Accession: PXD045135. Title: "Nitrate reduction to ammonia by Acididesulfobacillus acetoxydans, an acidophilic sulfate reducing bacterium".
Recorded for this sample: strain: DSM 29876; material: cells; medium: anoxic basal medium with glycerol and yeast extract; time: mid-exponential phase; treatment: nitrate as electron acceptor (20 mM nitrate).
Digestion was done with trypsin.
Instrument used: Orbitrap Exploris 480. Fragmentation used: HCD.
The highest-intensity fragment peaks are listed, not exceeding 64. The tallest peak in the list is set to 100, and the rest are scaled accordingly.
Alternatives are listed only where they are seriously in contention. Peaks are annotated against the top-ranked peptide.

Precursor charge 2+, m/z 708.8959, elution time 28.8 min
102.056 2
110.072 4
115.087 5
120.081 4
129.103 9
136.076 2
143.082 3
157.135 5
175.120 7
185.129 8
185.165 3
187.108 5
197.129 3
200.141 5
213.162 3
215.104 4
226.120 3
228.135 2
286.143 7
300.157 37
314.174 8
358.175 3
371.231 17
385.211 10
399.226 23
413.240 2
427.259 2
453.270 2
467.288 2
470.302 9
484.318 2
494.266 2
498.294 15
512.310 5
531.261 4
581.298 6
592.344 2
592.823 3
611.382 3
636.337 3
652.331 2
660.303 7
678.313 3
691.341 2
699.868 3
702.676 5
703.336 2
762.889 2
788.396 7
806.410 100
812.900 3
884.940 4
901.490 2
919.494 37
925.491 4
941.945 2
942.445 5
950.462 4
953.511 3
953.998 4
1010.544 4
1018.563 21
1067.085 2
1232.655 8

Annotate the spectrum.
y4 494.266; y5 581.298; y6 652.331; y8 806.410; y9 919.494; y10 1018.563; y12 1232.655; b2 185.129; b3 300.157; b4 399.226; b5 498.294; b6 611.382; y1-H2O 129.103; y7-H2O 691.341; y8-H2O 788.396; y9-H2O 901.490; a2 157.135; a4 371.231; a5 470.302; int(VL-CO) 185.165; int(DV-CO) 187.108; int(VL) 213.162; int(DV) 215.104; int(PGA) 226.120; int(ADV) 286.143; int(DVV) 314.174; int(ADVV) 385.211; int(DVVL) 427.259; int(PGASFA) 531.261; immonium E 102.056; immonium F 120.081

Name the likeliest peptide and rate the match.
LADVVLPGASFAEK
Assignment confidence: 99%

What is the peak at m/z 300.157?
m/z 300.157: b3, the first 3 residues (LAD), charge 1+.

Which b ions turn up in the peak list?
b2, b3, b4, b5 and b6.

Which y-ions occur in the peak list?
y4, y5, y6, y8, y9, y10 and y12.

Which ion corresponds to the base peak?
The signal at m/z 806.410 is annotated y8: the last 8 residues (PGASFAEK), charge 1+.